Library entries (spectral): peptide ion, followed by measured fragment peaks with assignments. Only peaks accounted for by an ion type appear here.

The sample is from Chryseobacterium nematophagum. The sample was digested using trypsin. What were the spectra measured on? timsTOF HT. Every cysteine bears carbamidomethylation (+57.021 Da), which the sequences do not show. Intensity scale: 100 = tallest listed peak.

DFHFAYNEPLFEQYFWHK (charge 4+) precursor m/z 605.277
<400.168, 16> <b3>; <446.211, 8> <y6-NH3 2+>; <470.251, 20> <y3>
<547.227, 26> <b4>; <592.785, 17> <y8 2+>; <615.319, 15> <internal PLFEQ>
<617.320, 20> <y4>; <618.265, 55> <b5>; <649.321, 20> <y9 2+>
<697.845, 36> <y10 2+>; <753.341, 11> <a6>; <753.870, 9> <y11-NH3 2+>
<762.372, 9> <y11 2+>; <780.382, 23> <y5>; <781.330, 25> <b6>
<891.413, 14> <y6-NH3>; <895.386, 32> <b7>; <908.444, 11> <y6>
<1037.488, 10> <y7>; <1184.564, 63> <y8>; <1394.703, 100> <y10>
Chance of being right: 0.99